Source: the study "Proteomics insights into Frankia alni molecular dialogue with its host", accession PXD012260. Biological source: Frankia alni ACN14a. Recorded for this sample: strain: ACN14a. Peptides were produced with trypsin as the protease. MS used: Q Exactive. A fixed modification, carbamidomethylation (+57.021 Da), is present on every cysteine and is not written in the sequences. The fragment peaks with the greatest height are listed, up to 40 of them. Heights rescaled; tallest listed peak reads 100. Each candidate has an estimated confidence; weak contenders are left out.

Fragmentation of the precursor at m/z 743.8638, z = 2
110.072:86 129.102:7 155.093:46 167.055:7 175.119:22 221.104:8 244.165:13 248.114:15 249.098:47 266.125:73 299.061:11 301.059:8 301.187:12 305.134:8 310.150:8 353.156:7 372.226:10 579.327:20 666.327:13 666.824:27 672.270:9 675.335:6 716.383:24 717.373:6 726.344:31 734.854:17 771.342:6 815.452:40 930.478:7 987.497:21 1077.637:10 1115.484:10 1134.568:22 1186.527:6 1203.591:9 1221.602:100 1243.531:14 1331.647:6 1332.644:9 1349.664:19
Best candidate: HQSFGDVHGAYIR
Certainty: 99%
Modifications: none
Calculated mass: 1485.7113 Da
Backbone bonds with an ion: 9 of 12
Taxon: Frankia alni
Ion assignments: 110.072 is imm. H, 175.119 is y1, 248.114 is b2-18, 249.098 is b2-17, 266.125 is b2, 353.156 is b3, 579.327 is y5, 666.327 is y12-18^2, 666.824 is y12-17^2, 672.270 is b6, 675.335 is y12^2, 716.383 is y6, 734.854 is parent-18^2, 771.342 is b7, 815.452 is y7, 930.478 is y8, 987.497 is y9, 1134.568 is y10, 1203.591 is y11-18, 1221.602 is y11, 1331.647 is y12-18, 1332.644 is y12-17, 1349.664 is y12